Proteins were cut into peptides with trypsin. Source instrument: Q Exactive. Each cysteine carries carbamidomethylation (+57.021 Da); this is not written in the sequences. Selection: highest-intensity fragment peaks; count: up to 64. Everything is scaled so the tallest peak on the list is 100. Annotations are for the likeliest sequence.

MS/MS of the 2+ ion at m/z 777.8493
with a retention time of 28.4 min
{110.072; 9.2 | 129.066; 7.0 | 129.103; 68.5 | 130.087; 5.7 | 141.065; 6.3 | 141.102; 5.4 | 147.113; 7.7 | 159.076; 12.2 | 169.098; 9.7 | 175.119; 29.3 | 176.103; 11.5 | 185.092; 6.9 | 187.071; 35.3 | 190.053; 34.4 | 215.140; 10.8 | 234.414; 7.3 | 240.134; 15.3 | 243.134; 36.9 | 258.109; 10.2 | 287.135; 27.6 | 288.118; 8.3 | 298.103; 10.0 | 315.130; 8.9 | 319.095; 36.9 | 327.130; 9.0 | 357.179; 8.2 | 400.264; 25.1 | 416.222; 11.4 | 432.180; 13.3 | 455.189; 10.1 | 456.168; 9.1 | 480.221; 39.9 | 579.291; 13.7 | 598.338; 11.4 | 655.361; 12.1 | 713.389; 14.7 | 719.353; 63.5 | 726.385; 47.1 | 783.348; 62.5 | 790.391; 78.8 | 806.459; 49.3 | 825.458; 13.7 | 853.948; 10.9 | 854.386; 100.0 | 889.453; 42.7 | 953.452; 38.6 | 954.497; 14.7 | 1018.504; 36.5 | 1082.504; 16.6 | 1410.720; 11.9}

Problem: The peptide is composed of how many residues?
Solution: It has 15 residues.

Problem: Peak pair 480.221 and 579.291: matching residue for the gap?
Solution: The gap comes to 99.070. The residue that fits is valine (V), residue mass 99.068.

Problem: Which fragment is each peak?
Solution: [(175.119, "y1 +R"), (480.221, "y4 +SAM[+15.9949]"), (579.291, "y5 +V"), (783.348, "y7 +GM[+15.9949]"), (854.386, "y8 +A"), (953.452, "y9 +V"), (1082.504, "y10 +E"), (187.071, "b2 +GE"), (288.118, "b3 +T"), (416.222, "y4-CH4SO"), (719.353, "y7-CH4SO"), (790.391, "y8-CH4SO"), (889.453, "y9-CH4SO"), (1018.504, "y10-CH4SO"), (327.130, "b4-H2O"), (455.189, "b5-H2O"), (456.168, "b5-NH3"), (159.076, "a2"), (287.135, "TGQ internal"), (315.130, "GQE internal"), (357.179, "QEV internal")]

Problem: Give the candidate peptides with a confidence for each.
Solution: GETGQEVAGM[+15.9949]VSAM[+15.9949]R (99%)

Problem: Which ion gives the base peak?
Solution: At m/z 854.386 the ion is y8, which denotes the last 8 residues (AGMVSAMR), charge 1+.

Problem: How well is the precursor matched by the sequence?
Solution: By calculation the m/z is 777.8480, which means an error of +1.7 ppm.